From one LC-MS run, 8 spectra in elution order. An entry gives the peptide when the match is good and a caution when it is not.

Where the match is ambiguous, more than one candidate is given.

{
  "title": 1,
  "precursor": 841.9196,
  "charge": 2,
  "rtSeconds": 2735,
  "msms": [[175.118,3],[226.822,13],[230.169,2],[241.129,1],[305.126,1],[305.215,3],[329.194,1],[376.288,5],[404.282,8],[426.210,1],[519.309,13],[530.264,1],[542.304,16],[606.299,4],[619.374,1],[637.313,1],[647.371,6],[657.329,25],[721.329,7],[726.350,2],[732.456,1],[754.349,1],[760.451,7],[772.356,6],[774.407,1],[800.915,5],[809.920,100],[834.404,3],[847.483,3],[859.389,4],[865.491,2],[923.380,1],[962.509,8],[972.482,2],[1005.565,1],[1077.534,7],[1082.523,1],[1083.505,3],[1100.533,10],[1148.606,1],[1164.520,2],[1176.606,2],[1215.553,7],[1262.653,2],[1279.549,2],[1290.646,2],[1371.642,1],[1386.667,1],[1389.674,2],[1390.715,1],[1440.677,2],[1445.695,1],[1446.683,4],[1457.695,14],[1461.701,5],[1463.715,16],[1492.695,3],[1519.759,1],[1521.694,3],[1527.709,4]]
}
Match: (tmtpro)-VDQLSN(deam)DVNAM(ox)R [99%]
Monoisotopic mass: 1681.8266 Da | Intensity explained: 73% | Bond coverage: 10 of 11 | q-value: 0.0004 | Order not fixed by the main ion series: A10-M11
Peak identities:
175.118 → y1
305.126 → y2-NH3
305.215 → tag ion
329.194 → y3-CH4SO
376.288 → a1
404.282 → b1
519.309 → b2
542.304 → y5-CH4SO
606.299 → y5
619.374 → a3
647.371 → b3
657.329 → y6-CH4SO
721.329 → y6
732.456 → a4
760.451 → b4
772.356 → y7-CH4SO
809.920 → precursor-CH4SO(2+)
847.483 → b5
859.389 → y8-CH4SO
923.380 → y8
962.509 → b6
1077.534 → b7
1100.533 → y10-CH4SO
1148.606 → a8
1164.520 → y10
1176.606 → b8
1215.553 → y11-CH4SO
1262.653 → a9
1279.549 → y11
1290.646 → b9

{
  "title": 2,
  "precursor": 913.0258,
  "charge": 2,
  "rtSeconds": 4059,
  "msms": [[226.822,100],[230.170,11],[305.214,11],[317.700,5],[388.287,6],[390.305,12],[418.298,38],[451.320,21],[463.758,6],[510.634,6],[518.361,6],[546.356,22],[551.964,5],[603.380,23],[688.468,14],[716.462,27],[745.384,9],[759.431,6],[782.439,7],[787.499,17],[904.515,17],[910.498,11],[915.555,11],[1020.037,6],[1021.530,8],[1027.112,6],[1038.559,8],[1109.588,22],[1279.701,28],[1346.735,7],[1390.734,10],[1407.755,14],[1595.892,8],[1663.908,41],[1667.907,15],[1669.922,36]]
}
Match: (tmtpro)-LQGIAQQN(-nh3)SFK(tmtpro) [65%]; (tmtpro)-LQGIAQQ(-nh3)NSFK(tmtpro) [10%]
Peak identities, assuming the first:
305.214 → tag ion
390.305 → a1
418.298 → b1
451.320 → y1
518.361 → a2
546.356 → b2
603.380 → b3
688.468 → a4
716.462 → b4
782.439 → y4
787.499 → b5
904.515 → precursor-NH3(2+)
910.498 → y5
915.555 → b6
1021.530 → y6-NH3
1038.559 → y6
1109.588 → y7
1279.701 → y9
1390.734 → y10-NH3
1407.755 → y10

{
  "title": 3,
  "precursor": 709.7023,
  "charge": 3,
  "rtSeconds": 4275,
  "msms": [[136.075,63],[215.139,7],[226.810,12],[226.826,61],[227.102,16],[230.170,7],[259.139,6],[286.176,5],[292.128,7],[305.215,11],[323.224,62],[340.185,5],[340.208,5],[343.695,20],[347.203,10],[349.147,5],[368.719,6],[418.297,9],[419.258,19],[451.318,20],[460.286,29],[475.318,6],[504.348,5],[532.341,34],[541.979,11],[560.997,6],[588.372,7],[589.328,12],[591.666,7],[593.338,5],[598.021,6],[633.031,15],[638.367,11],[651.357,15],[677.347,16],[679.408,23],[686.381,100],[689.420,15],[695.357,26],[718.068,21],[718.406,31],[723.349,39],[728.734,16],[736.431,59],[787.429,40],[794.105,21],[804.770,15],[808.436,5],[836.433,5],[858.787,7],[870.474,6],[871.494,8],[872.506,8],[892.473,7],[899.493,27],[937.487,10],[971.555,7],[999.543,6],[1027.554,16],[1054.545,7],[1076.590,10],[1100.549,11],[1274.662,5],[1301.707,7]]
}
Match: (tmtpro)-NIFGYQYT(fo)IPTHQGR [55%]; (tmtpro)-NIFGYQYTIPT(fo)HQGR [25%]
Peak identities, assuming the first:
136.075 → imm Y
305.215 → tag ion
340.185 → T(fo)IP internal
419.258 → b1
504.348 → a2
532.341 → b2
677.347 → y6-H2O
679.408 → b3
695.357 → y6
736.431 → b4
808.436 → y7
871.494 → a5
899.493 → b5
937.487 → y8
1027.554 → b6
1100.549 → y9

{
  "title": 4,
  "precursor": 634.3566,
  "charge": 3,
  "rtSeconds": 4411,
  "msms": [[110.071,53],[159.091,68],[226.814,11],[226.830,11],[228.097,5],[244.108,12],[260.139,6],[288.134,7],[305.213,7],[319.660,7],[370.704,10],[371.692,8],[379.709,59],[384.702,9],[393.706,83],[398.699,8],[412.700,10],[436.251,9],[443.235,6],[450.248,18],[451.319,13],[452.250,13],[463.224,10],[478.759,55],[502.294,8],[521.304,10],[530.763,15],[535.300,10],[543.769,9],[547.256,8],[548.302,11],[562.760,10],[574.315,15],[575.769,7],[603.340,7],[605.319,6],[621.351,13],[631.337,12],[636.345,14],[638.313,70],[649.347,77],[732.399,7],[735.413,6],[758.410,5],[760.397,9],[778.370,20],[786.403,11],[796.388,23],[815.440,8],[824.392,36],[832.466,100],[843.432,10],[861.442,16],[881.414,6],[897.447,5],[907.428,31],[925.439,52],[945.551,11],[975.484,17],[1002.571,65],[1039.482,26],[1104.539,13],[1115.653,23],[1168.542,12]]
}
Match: (tmtpro)-GGT(fo)THLGLPVFNTVR [60%]; (tmtpro)-GGTT(fo)HLGLPVFNTVR [30%]
Peak identities, assuming the first:
110.071 → imm H
305.213 → tag ion
384.702 → b5-H2O(2+)
393.706 → b5(2+)
450.248 → b6(2+)
478.759 → b7(2+)
535.300 → b8(2+)
548.302 → b3
621.351 → a4
631.337 → b4-H2O
636.345 → y5
649.347 → b4
735.413 → y6
758.410 → a5
786.403 → b5
815.440 → y7-NH3
832.466 → y7
945.551 → y8
1002.571 → y9
1115.653 → y10

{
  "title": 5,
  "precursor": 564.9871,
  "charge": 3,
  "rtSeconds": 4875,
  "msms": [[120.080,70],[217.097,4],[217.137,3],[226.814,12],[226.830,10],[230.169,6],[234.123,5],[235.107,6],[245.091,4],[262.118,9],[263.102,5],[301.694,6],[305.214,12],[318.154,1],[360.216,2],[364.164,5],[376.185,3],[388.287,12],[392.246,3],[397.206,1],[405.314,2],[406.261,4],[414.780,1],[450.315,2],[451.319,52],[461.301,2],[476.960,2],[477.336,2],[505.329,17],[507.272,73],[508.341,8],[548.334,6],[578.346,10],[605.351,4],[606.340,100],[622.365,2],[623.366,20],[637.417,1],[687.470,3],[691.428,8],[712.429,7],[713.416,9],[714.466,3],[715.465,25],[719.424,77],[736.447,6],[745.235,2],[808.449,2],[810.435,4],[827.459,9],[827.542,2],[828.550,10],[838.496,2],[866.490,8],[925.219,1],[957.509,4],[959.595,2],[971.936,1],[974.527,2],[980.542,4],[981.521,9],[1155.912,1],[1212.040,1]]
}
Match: (tmtpro)-SDVLFNFN(deam)K(tmtpro) [55%]; (tmtpro)-SDVLFN(deam)FNK(tmtpro) [40%]
Peak identities, assuming the first:
120.080 → imm F
234.123 → FN-CO internal
235.107 → FN(deam)-CO internal
262.118 → FN internal
263.102 → FN(deam) internal
305.214 → tag ion
392.246 → b1
451.319 → y1
507.272 → b2
548.334 → y2-H2O
578.346 → a3
606.340 → b3
691.428 → a4
713.416 → y3
719.424 → b4
810.435 → y4-NH3
827.459 → y4
838.496 → a5
866.490 → b5
957.509 → y5-NH3
974.527 → y5
980.542 → b6

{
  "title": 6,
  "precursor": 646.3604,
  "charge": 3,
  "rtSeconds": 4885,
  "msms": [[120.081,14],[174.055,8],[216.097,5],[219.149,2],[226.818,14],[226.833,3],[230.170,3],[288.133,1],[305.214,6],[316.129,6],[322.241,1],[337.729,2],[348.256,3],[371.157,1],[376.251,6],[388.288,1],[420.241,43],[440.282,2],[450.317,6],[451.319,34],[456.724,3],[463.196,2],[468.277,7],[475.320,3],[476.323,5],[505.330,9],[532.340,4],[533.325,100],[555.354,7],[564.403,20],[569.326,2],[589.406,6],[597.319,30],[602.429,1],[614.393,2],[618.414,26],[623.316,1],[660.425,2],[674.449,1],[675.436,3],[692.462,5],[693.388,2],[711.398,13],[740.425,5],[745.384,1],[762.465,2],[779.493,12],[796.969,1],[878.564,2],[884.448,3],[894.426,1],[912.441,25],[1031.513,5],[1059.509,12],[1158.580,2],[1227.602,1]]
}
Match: (tmtpro)-YEPW(diox)FVSQIK(tmtpro) [90%]
Monoisotopic mass: 1936.0591 Da | Intensity explained: 39% | Bond coverage: 8 of 9 | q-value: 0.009 | Order not fixed by the main ion series: P3-W4
Peak identities:
120.081 → imm F
305.214 → tag ion
440.282 → a1
451.319 → y1
463.196 → PW(diox)F internal
468.277 → b1
564.403 → y2
569.326 → a2
597.319 → b2
674.449 → y3-H2O
675.436 → y3-NH3
692.462 → y3
762.465 → y4-NH3
779.493 → y4
878.564 → y5
884.448 → a4
894.426 → b4-H2O
912.441 → b4
1031.513 → a5
1059.509 → b5
1158.580 → b6
1227.602 → b7-H2O

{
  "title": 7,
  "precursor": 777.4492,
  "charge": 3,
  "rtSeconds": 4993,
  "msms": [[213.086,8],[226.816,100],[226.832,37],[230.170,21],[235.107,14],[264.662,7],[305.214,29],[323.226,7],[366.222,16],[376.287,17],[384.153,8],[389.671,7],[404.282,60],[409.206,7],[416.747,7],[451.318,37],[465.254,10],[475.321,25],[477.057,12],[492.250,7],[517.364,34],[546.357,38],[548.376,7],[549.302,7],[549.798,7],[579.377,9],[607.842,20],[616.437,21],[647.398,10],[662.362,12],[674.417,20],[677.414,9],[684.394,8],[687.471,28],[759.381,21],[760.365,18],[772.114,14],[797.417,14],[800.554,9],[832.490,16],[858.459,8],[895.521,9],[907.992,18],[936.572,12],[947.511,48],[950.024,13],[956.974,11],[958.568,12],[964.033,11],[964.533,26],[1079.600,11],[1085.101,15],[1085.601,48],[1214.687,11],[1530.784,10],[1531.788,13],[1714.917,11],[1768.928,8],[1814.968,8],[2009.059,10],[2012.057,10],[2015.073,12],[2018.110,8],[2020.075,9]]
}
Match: unknown

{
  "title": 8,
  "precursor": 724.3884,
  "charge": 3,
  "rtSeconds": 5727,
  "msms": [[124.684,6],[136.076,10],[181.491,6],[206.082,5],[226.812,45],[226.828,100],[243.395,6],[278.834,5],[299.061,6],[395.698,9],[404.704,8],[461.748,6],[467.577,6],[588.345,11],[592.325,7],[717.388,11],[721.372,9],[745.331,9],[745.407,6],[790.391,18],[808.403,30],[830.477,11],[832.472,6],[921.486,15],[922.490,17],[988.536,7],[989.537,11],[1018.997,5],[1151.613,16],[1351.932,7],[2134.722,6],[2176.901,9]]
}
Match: (tmtpro)-S(fo)TAESIVYSALETLAQR [55%]; (tmtpro)-ST(fo)AESIVYSALETLAQR [35%]
Peak identities, assuming the first:
136.076 → imm Y
588.345 → y5
592.325 → b3
717.388 → y6
721.372 → b4
790.391 → b5-H2O
808.403 → b5
830.477 → y7
921.486 → b6
988.536 → y9
1151.613 → y10

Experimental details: For digestion, trypsin was used. MS/MS acquired on Orbitrap Fusion Lumos.